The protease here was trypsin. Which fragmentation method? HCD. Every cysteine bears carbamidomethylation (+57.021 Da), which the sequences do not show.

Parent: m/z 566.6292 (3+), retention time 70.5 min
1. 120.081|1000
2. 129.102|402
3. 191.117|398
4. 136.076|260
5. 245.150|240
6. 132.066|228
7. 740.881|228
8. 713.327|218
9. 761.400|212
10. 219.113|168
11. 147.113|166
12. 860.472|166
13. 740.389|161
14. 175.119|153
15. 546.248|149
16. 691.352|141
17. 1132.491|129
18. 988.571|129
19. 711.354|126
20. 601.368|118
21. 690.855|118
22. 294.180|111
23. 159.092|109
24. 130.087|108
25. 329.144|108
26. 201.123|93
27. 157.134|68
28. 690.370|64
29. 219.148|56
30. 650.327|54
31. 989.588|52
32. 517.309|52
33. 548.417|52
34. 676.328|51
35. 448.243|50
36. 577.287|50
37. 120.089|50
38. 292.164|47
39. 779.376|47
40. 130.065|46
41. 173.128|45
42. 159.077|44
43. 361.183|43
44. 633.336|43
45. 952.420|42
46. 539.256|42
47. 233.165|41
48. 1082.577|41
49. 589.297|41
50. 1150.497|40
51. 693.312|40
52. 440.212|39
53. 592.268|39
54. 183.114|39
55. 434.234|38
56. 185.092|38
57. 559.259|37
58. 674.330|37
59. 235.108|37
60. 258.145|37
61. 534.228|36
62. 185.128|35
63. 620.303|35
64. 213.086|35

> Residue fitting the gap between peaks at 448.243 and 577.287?
The step is 129.044; glutamate (E) has residue mass 129.043 and matches it.

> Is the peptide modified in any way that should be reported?
None to report.

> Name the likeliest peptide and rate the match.
1. AFVDNYKVALETAEK - 99%

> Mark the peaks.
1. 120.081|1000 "imm. F"
2. 129.102|402 "y1-H2O"
3. 191.117|398 "a2"
4. 136.076|260 "imm. Y"
5. 245.150|240 "unassigned"
6. 132.066|228 "unassigned"
7. 740.881|228 "unassigned"
8. 713.327|218 "unassigned"
9. 761.400|212 "y7"
10. 219.113|168 "b2"
11. 147.113|166 "y1"
12. 860.472|166 "y8"
13. 740.389|161 "y13^2"
14. 175.119|153 "unassigned"
15. 546.248|149 "unassigned"
16. 691.352|141 "y12^2 M+1"
17. 1132.491|129 "unassigned"
18. 988.571|129 "y9"
19. 711.354|126 "unassigned"
20. 601.368|118 "unassigned"
21. 690.855|118 "y12^2"
22. 294.180|111 "unassigned"
23. 159.092|109 "unassigned"
24. 130.087|108 "y1-NH3"
25. 329.144|108 "VDN internal"
26. 201.123|93 "unassigned"
27. 157.134|68 "AL-CO internal"
28. 690.370|64 "y6"
29. 219.148|56 "unassigned"
30. 650.327|54 "unassigned"
31. 989.588|52 "unassigned"
32. 517.309|52 "unassigned"
33. 548.417|52 "unassigned"
34. 676.328|51 "unassigned"
35. 448.243|50 "y4"
36. 577.287|50 "y5"
37. 120.089|50 "unassigned"
38. 292.164|47 "YK internal"
39. 779.376|47 "unassigned"
40. 130.065|46 "unassigned"
41. 173.128|45 "unassigned"
42. 159.077|44 "unassigned"
43. 361.183|43 "unassigned"
44. 633.336|43 "y11^2"
45. 952.420|42 "unassigned"
46. 539.256|42 "unassigned"
47. 233.165|41 "unassigned"
48. 1082.577|41 "unassigned"
49. 589.297|41 "unassigned"
50. 1150.497|40 "unassigned"
51. 693.312|40 "unassigned"
52. 440.212|39 "unassigned"
53. 592.268|39 "unassigned"
54. 183.114|39 "unassigned"
55. 434.234|38 "unassigned"
56. 185.092|38 "unassigned"
57. 559.259|37 "unassigned"
58. 674.330|37 "unassigned"
59. 235.108|37 "unassigned"
60. 258.145|37 "y2-H2O"
61. 534.228|36 "unassigned"
62. 185.128|35 "AL internal"
63. 620.303|35 "unassigned"
64. 213.086|35 "unassigned"

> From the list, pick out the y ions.
y1, y4, y5, y6, y7, y8, y9, y11, y12 and y13.

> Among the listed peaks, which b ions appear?
b2.